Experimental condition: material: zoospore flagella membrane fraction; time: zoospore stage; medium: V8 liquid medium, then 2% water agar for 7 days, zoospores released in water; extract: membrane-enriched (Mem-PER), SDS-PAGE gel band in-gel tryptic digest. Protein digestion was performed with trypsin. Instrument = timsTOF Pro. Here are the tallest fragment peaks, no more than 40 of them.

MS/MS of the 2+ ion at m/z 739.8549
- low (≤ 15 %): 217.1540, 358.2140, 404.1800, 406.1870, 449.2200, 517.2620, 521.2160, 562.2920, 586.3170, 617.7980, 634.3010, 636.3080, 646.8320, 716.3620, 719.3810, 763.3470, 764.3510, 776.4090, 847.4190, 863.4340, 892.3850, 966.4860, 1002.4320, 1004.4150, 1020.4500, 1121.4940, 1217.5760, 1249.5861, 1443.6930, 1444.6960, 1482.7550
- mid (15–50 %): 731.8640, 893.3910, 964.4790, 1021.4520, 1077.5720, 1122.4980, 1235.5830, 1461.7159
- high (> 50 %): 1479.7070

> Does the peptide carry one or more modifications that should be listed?
Yes, record carbamidomethylation on C11.

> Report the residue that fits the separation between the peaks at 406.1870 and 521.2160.
A gap of 115.0290 fits aspartate (D), residue mass 115.0269.

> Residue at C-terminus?
R (arginine).

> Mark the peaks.
* 358.2140 = b3
* 406.1870 = y3
* 521.2160 = y4
* 617.7980 = y10++
* 634.3010 = y5
* 716.3620 = b6
* 763.3470 = y6
* 892.3850 = y7
* 1002.4320 = y8-H2O
* 1020.4500 = y8
* 1121.4940 = y9

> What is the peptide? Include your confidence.
MILTQEEIDAC(cam)R, confident

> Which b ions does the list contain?
b3 and b6.

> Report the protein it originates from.
Calmodulin (AM588_10005789, W2MCN4), residues 1 to 12.